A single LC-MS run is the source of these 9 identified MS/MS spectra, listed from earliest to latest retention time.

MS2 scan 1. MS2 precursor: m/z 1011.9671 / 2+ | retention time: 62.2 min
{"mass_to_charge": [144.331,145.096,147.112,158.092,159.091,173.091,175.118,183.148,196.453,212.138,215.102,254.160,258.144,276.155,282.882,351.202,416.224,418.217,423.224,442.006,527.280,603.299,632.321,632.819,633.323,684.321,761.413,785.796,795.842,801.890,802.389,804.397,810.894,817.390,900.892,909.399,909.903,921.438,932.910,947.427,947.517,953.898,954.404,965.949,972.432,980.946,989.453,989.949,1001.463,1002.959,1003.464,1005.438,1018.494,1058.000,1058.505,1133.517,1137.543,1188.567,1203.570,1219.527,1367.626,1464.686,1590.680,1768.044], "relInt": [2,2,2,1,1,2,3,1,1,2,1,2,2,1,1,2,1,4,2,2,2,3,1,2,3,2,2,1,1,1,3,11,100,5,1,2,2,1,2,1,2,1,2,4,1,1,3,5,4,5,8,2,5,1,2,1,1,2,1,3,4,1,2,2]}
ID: EASDPRPHDVDGSLEGWR 90%
Backbone bonds with an ion: 7 of 17; Species: Sparus aurata; Observed mass: 2021.920 Da
Explained peaks:
y(1)+ +R	175.118
y(3)+ +GW	418.217
y(7)+	804.397
y(9)+ +VD	1018.494
y(10)+ +D	1133.517
y(12)+ +PH	1367.626
y(12)++	684.321
y(14)++ +PR	810.894
b(9)+	1005.438
b(11)+ +VD	1219.527
y(1)-NH3+	158.092
y(9)-NH3+	1001.463
y(14)-H2O++	801.890
y(14)-NH3++	802.389
a(2)+	173.091
precursor-H2O++	1002.959
internal DV	215.102
internal PR	254.160
internal GSL	258.144
internal PRPHD	603.299
W immonium	159.091
precursor-H2O++ 13C	1003.464

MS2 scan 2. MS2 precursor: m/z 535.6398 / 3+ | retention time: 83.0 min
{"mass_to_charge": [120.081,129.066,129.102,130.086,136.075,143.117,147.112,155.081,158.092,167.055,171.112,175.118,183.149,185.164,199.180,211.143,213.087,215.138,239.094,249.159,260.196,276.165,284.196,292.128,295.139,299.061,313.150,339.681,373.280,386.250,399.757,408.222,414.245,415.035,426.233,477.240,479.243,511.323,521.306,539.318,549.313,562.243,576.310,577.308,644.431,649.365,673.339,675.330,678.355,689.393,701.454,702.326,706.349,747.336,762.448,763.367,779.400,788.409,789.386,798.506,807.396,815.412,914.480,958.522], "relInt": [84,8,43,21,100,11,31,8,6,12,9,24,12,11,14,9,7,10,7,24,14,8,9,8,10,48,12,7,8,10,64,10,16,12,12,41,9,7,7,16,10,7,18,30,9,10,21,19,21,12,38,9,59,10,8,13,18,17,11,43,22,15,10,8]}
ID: SRGIYETPGGTILLK 99%
Backbone bonds with an ion: 9 of 14; Species: Sparus aurata; Observed mass: 1603.898 Da
Explained peaks:
y(1)+ +K	147.112
y(2)+ +L	260.196
y(3)+ +L	373.280
y(6)+ +GTI	644.431
y(7)+ +G	701.454
y(8)+ +P	798.506
y(8)++	399.757
b(4)+	414.245
b(5)+ +Y	577.308
b(6)+ +E	706.349
b(7)+ +T	807.396
y(1)-H2O+	129.102
y(1)-NH3+	130.086
b(7)-H2O+	789.386
a(4)+	386.250
a(5)+	549.313
a(6)+	678.355
a(7)+	779.400
internal TPGG	313.150
internal PGGTI	426.233
internal PGGTIL	539.318
Y immonium	136.075

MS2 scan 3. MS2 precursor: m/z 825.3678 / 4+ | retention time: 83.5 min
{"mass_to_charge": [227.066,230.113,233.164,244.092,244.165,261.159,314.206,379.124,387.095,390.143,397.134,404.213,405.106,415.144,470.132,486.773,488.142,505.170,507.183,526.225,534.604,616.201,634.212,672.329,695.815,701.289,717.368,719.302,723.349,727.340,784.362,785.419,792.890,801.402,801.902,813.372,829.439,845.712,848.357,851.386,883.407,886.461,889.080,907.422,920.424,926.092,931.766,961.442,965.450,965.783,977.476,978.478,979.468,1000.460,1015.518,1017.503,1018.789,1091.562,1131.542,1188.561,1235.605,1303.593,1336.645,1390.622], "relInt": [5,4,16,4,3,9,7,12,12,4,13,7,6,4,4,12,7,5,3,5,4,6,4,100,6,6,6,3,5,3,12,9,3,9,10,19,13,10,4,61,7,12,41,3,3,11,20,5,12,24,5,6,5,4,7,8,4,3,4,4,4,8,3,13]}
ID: EDC[Carbamidomethyl]TQINSGNYWNDRPC[Carbamidomethyl]TDRVPSVC[Carbamidomethyl]VR 90%
Backbone bonds with an ion: 12 of 26; Species: Sparus aurata; Observed mass: 3297.442 Da
Explained peaks:
y(6)+	717.368
y(8)++ +RV	486.773
y(12)++	723.349
y(13)++ +R	801.402
y(13)+++	534.604
y(17)+++	727.340
y(19)+++ +GN	784.362
y(20)+++ +S	813.372
y(21)+++ +N	851.386
y(22)+++ +I	889.080
y(23)+++ +Q	931.766
y(24)+++ +T	965.450
y(25)+++ +C[Carbamidomethyl]	1018.789
b(3)+ +EDC[Carbamidomethyl]	405.106
b(5)+ +TQ	634.212
y(13)-NH3++	792.890
y(15)-NH3++	907.422
y(16)-NH3++	1000.460
b(2)-H2O+	227.066
b(3)-H2O+	387.095
b(4)-H2O+	488.142
b(5)-H2O+	616.201
internal C[Carbamidomethyl]TQ	390.143
internal DC[Carbamidomethyl]TQ	505.170
y(13)++ 13C	801.902
y(24)+++ 13C	965.783

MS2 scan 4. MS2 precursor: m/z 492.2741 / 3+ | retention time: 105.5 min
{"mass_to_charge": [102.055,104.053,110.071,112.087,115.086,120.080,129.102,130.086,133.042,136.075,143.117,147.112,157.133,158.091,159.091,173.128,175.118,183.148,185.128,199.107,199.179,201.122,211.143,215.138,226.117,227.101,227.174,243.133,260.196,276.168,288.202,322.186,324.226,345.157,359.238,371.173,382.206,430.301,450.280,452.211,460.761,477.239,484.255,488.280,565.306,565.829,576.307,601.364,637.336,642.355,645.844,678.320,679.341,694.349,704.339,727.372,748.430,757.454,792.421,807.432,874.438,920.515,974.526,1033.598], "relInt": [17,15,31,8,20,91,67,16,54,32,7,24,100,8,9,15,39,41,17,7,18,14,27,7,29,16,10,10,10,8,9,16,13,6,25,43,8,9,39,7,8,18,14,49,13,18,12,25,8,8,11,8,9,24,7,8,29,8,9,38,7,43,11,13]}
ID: AIC[Carbamidomethyl]PILLEDFRK 99%
Backbone bonds with an ion: 9 of 11; Species: Sparus aurata; Observed mass: 1473.800 Da
Explained peaks:
y(1)+ +K	147.112
y(3)+ +FR	450.280
y(4)+ +D	565.306
y(5)+ +E	694.349
y(6)+ +L	807.432
y(7)+ +L	920.515
y(7)++	460.761
y(8)+ +I	1033.598
y(9)++ +P	565.829
y(10)++ +C[Carbamidomethyl]	645.844
b(2)+ +AI	185.128
b(3)+ +C[Carbamidomethyl]	345.157
y(1)-H2O+	129.102
y(1)-NH3+	130.086
y(10)-NH3++	637.336
a(2)+	157.133
internal PIL	324.226
internal IC[Carbamidomethyl]P	371.173
internal IC[Carbamidomethyl]PI	484.255
E immonium	102.055
R-NH3 immonium	112.087
F immonium	120.080
C(cam) immonium	133.042

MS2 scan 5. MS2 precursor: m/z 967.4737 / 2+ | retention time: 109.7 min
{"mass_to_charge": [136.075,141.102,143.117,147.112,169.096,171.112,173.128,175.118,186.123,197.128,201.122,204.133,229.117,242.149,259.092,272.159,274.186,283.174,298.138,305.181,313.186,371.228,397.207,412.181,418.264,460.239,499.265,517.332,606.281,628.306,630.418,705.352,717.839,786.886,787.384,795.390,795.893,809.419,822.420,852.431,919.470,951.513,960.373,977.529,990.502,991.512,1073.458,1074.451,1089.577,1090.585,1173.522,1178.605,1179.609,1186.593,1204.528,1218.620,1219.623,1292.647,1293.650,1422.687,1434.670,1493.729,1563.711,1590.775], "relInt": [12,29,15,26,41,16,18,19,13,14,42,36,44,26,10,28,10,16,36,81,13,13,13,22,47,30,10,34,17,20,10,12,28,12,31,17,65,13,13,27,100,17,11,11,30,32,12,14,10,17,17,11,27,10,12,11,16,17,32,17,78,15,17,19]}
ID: SIAVEPGNQWFVTGSADR 90%
Backbone bonds with an ion: 7 of 17; Species: Sparus aurata; Observed mass: 1932.933 Da
Explained peaks:
y(1)+ +R	175.118
y(6)+	606.281
y(7)+ +V	705.352
y(13)+	1434.670
y(13)++	717.839
y(14)+ +E	1563.711
b(2)+ +SI	201.122
b(3)+ +A	272.159
b(4)+ +V	371.228
a(2)+	173.128

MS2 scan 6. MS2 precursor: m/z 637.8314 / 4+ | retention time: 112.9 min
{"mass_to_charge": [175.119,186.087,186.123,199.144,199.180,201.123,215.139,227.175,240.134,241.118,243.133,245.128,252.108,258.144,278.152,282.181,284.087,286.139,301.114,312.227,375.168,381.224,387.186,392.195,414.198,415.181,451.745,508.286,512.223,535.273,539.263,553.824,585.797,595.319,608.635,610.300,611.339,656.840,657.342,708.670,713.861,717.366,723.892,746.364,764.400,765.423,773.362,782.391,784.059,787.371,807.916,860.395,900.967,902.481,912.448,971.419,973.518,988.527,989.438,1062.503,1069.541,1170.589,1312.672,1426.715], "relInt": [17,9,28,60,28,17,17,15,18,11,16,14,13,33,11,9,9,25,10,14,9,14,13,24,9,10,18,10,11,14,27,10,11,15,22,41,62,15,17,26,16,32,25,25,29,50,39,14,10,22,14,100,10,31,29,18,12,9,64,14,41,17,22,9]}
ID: VVILGQDPYHNPNQAHGLSFSVR 99%
Backbone bonds with an ion: 13 of 22; Observed mass: 2547.296 Da
Explained peaks:
y(1)+ +R	175.119
y(4)+ +FSV	508.286
y(5)+ +S	595.319
y(7)+ +GL	765.423
y(8)+ +H	902.481
y(8)++	451.745
y(9)+ +A	973.518
y(12)+ +PNQ	1312.672
y(12)++	656.840
y(13)+ +N	1426.715
y(13)++	713.861
y(14)++ +H	782.391
y(16)++ +PY	912.448
y(16)+++	608.635
y(19)++ +GQD	1062.503
y(19)+++	708.670
y(20)+++ +L	746.364
y(21)+++ +I	784.059
b(2)+ +VV	199.144
b(3)+ +I	312.227
internal GLS-H2O	240.134
internal GLS	258.144
internal GQD	301.114
internal LGQD	414.198
internal PYHN	512.223
y(12)++ 13C	657.342

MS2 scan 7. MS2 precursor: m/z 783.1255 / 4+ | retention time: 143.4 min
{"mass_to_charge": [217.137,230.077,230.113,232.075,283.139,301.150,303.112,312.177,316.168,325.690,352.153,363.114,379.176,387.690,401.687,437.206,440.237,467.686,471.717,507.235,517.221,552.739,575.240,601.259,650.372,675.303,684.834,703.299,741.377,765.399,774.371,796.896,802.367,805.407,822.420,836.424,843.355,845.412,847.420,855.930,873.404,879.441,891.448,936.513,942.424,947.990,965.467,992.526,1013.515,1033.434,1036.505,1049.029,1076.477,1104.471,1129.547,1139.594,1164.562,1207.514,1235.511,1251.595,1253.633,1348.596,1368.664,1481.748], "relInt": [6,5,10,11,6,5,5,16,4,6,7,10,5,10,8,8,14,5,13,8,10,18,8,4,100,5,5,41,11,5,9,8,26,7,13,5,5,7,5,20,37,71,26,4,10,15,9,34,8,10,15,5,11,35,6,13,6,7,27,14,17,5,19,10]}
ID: SSRDEQVAC[Carbamidomethyl]AMLATQLDNFLGGDPIQHR 99%
Backbone bonds with an ion: 21 of 27; Species: Sparus aurata; Observed mass: 3128.473 Da
Explained peaks:
y(2)+ +HR	312.177
y(3)+ +Q	440.237
y(5)+ +PI	650.372
y(5)++	325.690
y(6)+ +D	765.399
y(7)+ +G	822.420
y(8)+ +G	879.441
y(9)+ +L	992.526
y(10)+ +F	1139.594
y(11)+ +N	1253.633
y(12)+ +D	1368.664
y(12)++	684.834
y(13)+ +L	1481.748
y(13)++	741.377
y(14)++ +Q	805.407
y(15)++ +T	855.930
y(16)++ +A	891.448
y(17)++ +L	947.990
y(18)++ +M	1013.515
y(19)++ +A	1049.029
y(21)++ +AC[Carbamidomethyl]	1164.562
b(5)+	575.240
b(6)+ +Q	703.299
b(6)++	352.153
b(7)+ +V	802.367
b(7)++	401.687
b(8)+ +A	873.404
b(8)++	437.206
b(9)+ +C[Carbamidomethyl]	1033.434
b(9)++	517.221
b(10)+ +A	1104.471
b(10)++	552.739
b(11)+ +M	1235.511
b(12)+ +L	1348.596
y(14)-NH3++	796.896
y(15)-NH3++	847.420
a(6)+	675.303
a(7)+	774.371
a(8)+	845.412
a(10)+	1076.477
a(11)+	1207.514
internal DN	230.077
internal TQ	230.113
internal AC[Carbamidomethyl]	232.075
internal ATQ-H2O	283.139
internal ATQ	301.150
internal AC[Carbamidomethyl]A	303.112
internal AML	316.168
internal C[Carbamidomethyl]AM	363.114

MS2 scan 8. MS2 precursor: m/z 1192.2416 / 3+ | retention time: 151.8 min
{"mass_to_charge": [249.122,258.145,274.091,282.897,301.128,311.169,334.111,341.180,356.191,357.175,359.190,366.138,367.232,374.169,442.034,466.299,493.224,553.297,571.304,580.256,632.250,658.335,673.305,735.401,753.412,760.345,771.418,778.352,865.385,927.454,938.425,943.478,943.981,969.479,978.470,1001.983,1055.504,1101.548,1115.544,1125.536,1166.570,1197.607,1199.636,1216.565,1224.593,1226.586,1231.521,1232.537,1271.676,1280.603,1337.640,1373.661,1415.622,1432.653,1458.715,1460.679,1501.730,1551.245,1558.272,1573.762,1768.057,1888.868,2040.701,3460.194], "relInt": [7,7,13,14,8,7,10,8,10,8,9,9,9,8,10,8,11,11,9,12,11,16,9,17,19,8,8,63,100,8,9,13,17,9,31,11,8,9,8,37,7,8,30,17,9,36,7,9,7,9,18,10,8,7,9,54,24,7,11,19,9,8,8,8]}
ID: ALVGTESISENDPFWNQLISFTFISPTSSGDSK 99%
Backbone bonds with an ion: 16 of 32; Species: Sparus aurata; Observed mass: 3573.703 Da
Explained peaks:
y(5)+	493.224
y(6)+ +S	580.256
y(8)+ +PT	778.352
y(9)+ +S	865.385
y(10)+ +I	978.470
y(11)+ +F	1125.536
y(12)+ +T	1226.586
y(13)+ +F	1373.661
y(15)+ +IS	1573.762
b(6)+	571.304
b(7)+ +S	658.335
b(8)+ +I	771.418
b(11)+ +SEN	1101.548
b(12)+ +D	1216.565
b(14)+ +PF	1460.679
b(17)+ +WNQ	1888.868
y(8)-H2O+	760.345
b(6)-H2O+	553.297
b(8)-H2O+	753.412
b(10)-H2O+	969.479
internal FT	249.122
internal VGT	258.145
internal WN	301.128
internal NQL	356.191
internal PFWNQ	673.305

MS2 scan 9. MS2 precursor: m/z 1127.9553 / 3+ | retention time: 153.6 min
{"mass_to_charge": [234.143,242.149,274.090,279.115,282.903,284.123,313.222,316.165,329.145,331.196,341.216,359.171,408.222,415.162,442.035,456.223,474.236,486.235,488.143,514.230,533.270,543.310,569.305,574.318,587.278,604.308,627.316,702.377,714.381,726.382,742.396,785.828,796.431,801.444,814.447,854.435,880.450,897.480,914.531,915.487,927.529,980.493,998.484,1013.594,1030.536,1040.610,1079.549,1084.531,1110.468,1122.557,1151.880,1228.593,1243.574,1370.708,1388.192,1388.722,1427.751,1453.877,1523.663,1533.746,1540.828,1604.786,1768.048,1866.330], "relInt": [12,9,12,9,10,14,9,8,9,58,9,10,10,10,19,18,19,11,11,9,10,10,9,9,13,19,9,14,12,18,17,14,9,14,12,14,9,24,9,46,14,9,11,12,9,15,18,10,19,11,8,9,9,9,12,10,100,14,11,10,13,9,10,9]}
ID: QTFLNPTIPFAGTILGGLLPGEMVLVQGSVPSK 90%
Backbone bonds with an ion: 12 of 32; Observed mass: 3380.844 Da
Explained peaks:
y(2)+ +SK	234.143
y(3)+ +P	331.196
y(6)+ +GSV	574.318
y(7)+ +Q	702.377
y(8)+ +V	801.444
y(9)+ +L	914.531
y(10)+ +V	1013.594
y(14)+	1427.751
y(14)++	714.381
y(15)+ +L	1540.828
b(5)+	604.308
b(8)+ +PTI	915.487
b(13)+	1388.722
b(3)-H2O+	359.171
b(5)-NH3+	587.278
b(8)-H2O+	897.480
b(13)-H2O+	1370.708
internal PGE	284.123
internal PFA	316.165
internal LVQ	341.216
internal PGEM	415.162
internal PFAGT	474.236
internal PGEMV	514.230
internal PGEMVL	627.316

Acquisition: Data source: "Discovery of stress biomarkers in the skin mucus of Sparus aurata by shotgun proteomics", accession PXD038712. Derived from Sparus aurata. Experimental condition: material: skin mucus; treatment: hypoxia. Proteolysis: trypsin. Acquired on Q Exactive.